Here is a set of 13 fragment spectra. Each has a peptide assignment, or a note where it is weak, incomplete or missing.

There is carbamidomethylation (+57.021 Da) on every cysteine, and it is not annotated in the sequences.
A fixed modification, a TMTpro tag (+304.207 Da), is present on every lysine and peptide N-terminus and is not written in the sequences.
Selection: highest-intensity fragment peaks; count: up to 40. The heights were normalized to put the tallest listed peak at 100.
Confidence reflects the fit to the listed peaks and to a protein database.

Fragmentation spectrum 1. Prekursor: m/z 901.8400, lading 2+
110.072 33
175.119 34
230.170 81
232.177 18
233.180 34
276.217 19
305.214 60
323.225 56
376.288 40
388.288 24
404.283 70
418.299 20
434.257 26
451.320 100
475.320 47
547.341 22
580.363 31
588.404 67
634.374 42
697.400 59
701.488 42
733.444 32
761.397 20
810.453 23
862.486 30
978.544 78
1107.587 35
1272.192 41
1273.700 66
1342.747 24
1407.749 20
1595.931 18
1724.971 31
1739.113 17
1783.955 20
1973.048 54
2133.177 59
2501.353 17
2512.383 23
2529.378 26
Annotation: -
Rank 1: no reliable match

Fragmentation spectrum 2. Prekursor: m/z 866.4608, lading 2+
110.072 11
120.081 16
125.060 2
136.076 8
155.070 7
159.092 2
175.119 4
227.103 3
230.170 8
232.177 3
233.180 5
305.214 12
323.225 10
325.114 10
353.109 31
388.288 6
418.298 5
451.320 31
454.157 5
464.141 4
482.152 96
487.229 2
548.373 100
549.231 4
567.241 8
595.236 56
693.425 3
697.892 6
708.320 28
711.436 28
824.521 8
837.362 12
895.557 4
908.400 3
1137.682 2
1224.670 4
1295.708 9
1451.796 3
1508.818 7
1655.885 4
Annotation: -
Rank 1: no reliable match

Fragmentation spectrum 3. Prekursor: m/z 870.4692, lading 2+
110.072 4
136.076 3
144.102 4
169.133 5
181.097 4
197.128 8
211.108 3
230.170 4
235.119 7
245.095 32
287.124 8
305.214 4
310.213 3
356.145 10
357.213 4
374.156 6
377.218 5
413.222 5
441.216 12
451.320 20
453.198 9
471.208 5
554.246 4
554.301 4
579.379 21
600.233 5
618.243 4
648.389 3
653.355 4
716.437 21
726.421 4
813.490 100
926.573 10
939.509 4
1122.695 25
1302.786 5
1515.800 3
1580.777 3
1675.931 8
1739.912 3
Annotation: -
Rank 1: none found

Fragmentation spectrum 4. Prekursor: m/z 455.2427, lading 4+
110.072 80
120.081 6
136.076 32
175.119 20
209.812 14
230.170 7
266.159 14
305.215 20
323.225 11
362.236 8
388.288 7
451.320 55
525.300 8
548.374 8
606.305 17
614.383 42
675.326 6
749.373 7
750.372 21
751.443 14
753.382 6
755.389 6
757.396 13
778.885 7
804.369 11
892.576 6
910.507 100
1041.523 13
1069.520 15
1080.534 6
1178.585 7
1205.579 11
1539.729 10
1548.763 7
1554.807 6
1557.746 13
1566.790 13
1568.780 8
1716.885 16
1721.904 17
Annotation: -
Rank 1: no reliable match

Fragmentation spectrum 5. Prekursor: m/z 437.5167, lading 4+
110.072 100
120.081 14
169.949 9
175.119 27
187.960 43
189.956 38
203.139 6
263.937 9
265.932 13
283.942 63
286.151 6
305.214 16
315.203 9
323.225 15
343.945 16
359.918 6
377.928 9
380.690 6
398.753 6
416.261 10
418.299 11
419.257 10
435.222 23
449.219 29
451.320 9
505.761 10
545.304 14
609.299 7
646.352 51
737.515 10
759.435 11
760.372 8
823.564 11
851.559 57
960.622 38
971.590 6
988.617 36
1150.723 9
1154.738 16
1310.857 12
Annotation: 175.119 = y1 +R; 416.261 = y3 +LQ; 545.304 = y4 +E; 646.352 = y5 +T; 759.435 = y6 +L; 737.515 = b1 +K; 851.559 = b2 +N; 988.617 = b3 +H; 286.151 = y2-NH3; 971.590 = b3-NH3; 823.564 = a2; 960.622 = a3; 110.072 = immonium H; 305.214 = cleaved tag
Rank 1: KNHLTELQR (0.98)
Calculated mass: 1746.0397 Da
Cleavages seen: 7 of 8
Stretches of unproven order: L7-Q8

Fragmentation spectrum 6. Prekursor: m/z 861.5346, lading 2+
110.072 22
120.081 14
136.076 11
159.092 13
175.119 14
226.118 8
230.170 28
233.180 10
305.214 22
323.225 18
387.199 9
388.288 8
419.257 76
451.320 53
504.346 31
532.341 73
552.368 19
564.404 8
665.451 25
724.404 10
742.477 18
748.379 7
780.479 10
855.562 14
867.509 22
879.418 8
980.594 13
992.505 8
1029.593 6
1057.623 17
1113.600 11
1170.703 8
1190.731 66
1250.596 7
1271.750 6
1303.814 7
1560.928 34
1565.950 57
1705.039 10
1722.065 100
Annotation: -
Rank 1: unidentified

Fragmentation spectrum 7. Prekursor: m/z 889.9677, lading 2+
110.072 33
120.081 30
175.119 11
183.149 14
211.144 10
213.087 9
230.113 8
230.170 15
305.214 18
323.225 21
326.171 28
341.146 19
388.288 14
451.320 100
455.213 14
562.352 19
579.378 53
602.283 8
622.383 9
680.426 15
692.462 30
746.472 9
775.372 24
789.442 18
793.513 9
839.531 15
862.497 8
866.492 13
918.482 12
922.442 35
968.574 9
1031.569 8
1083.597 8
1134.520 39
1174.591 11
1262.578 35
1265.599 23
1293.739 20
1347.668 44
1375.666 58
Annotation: -
Rank 1: not identified

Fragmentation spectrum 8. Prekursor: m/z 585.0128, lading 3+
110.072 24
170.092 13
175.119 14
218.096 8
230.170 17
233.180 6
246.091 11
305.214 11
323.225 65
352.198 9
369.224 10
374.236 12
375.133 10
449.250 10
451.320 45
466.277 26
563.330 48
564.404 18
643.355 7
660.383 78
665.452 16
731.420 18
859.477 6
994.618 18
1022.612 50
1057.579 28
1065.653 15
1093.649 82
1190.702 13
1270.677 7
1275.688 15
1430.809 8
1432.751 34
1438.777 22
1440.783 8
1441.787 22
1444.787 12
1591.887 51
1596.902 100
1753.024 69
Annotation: -
Rank 1: no reliable match

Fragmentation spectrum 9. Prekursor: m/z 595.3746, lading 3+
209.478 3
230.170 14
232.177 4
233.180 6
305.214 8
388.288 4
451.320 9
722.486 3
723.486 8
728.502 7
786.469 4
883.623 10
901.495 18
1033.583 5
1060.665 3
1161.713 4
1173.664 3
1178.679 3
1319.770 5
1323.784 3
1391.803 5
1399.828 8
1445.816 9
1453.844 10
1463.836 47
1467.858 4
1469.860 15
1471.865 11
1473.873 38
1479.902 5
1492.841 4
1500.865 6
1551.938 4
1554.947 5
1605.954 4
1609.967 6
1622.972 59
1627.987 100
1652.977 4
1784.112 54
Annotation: -
Rank 1: unassigned

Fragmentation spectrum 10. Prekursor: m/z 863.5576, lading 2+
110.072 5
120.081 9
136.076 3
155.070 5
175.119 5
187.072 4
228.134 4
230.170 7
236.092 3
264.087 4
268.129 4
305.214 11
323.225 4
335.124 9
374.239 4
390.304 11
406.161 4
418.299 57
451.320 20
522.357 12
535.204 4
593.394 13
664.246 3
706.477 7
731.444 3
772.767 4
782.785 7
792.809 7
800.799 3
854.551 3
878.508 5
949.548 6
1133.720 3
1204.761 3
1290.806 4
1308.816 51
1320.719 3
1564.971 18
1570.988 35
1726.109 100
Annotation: -
Rank 1: unknown

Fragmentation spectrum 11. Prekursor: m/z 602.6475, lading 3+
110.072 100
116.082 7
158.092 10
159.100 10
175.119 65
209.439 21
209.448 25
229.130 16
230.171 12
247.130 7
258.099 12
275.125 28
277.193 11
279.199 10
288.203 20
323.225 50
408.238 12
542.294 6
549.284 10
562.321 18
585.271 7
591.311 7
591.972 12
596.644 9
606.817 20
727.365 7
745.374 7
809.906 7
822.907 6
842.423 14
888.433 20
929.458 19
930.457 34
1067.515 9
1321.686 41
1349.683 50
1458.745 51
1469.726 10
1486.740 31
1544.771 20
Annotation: -
Rank 1: none found

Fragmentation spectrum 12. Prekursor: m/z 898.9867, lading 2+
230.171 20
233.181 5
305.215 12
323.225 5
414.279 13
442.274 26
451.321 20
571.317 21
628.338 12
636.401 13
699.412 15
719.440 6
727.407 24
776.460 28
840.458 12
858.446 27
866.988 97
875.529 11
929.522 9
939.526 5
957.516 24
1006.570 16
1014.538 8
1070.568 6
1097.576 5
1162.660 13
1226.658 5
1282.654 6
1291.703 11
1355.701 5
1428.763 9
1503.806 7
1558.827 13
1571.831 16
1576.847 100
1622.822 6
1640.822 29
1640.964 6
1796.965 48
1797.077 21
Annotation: -
Rank 1: no peptide assigned

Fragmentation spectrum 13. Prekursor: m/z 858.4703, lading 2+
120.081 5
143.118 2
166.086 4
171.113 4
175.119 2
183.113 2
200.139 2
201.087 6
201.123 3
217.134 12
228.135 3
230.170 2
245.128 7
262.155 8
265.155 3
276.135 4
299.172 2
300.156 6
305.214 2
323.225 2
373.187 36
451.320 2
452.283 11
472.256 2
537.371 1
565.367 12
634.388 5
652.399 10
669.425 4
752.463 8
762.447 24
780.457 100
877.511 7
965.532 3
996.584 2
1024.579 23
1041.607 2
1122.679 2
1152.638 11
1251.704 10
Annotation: -
Rank 1: no confident match

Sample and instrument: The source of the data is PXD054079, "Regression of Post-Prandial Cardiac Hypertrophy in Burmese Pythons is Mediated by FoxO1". Sample species: Python bivittatus. Digested with trypsin. MS used: Q Exactive HF-X. Fragment m/z values are singly charged equivalents where a charge could be assigned, and as recorded otherwise.